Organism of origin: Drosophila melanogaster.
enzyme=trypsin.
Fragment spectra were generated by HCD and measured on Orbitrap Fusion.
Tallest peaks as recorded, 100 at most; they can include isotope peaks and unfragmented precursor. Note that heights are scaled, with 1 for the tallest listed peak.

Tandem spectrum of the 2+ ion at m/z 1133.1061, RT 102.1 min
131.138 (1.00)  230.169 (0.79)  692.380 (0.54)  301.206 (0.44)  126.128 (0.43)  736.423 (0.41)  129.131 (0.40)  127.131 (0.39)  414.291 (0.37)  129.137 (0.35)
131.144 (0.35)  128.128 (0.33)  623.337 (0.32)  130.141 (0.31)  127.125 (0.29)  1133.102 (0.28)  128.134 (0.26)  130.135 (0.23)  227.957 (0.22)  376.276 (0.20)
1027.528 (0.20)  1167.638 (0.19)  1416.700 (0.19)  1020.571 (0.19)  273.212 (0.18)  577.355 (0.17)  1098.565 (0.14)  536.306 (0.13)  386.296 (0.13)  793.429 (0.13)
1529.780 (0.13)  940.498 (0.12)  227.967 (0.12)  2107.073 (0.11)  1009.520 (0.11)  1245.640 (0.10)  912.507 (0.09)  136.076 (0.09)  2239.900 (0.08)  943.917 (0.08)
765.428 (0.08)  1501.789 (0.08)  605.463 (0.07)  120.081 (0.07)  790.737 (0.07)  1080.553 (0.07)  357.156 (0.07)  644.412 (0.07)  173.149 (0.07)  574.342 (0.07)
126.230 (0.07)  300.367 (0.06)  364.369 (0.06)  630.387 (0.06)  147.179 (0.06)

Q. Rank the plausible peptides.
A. [+229.1629]-AIYDTFSAFGNILSC[+57.0215]K[+229.1629]
Match confidence: 0.99
Other candidates: none

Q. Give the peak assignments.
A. imm. F (120.08); tag reporter (126.13); tag reporter (127.13); tag reporter (127.13); tag reporter (128.13); tag reporter (128.13); tag reporter (129.13); tag reporter (129.14); tag reporter (130.14); tag reporter (130.14); tag reporter (131.14); tag reporter (131.14); imm. Y (136.08); cleaved tag (230.17); a1 (273.21); b1 (301.21); y1 (376.28); a2 (386.30); b2 (414.29); y2 (536.31); b3 (577.36); y3 (623.34); b4 (692.38); y4 (736.42); b5 (793.43); a6 (912.51); b6 (940.50); b7-H2O (1009.52); y7 (1020.57); b7 (1027.53); b8-H2O (1080.55); b8 (1098.57); parent^2+ (1133.10); y8 (1167.64); b9 (1245.64); b11 (1416.70); a12 (1501.79); b12 (1529.78)